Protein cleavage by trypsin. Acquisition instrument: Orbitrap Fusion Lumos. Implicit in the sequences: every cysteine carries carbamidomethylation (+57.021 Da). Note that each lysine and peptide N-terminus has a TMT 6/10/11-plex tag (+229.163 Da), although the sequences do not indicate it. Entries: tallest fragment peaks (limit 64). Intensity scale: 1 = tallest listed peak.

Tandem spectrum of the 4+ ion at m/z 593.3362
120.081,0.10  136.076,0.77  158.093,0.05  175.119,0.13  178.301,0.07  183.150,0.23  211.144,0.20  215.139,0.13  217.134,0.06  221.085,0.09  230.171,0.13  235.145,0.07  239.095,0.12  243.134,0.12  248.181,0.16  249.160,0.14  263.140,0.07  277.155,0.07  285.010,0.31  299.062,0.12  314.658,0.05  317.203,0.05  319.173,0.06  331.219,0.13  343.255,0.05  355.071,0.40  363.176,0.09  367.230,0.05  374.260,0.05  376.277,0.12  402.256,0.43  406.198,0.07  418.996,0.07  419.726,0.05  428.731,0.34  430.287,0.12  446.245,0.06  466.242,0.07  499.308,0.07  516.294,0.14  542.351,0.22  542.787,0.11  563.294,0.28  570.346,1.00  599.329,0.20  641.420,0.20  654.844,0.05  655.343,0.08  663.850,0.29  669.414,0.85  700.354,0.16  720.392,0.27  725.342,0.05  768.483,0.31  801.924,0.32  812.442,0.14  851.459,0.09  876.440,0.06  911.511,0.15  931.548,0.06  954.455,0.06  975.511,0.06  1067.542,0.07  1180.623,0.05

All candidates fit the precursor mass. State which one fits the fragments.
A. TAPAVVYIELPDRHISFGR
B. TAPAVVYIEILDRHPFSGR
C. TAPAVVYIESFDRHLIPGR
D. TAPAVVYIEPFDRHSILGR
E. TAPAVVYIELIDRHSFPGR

B, sequence TAPAVVYIEILDRHPFSGR.

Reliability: near certain, 99%
Matched peaks: y1 at 175.119, y3 at 319.173, y4 at 466.242, y5 at 563.294, y6 at 700.354, y7²⁺ at 428.731, y9²⁺ at 542.787, y10²⁺ at 599.329, y11²⁺ at 663.850, y12²⁺ at 720.392, y13²⁺ at 801.924, y14²⁺ at 851.459, b1 at 331.219, b2 at 402.256, b3 at 499.308, b4 at 570.346, b5 at 669.414, b6 at 768.483, b7 at 931.548, y1-NH3 at 158.093, y7-H2O²⁺ at 419.726, y8-NH3 at 954.455, y9-NH3 at 1067.542, y10-NH3 at 1180.623, y11-H2O²⁺ at 654.844, y11-NH3²⁺ at 655.343, a2 at 374.260, a4 at 542.351, a5 at 641.420, internal-IE-CO at 215.139, internal-VY-CO at 235.145, internal-IE at 243.134, internal-YI-CO at 249.160, internal-VY at 263.140, internal-YI at 277.155, internal-YIE at 406.198, Imm-F at 120.081, Imm-Y at 136.076, whole tag at 230.171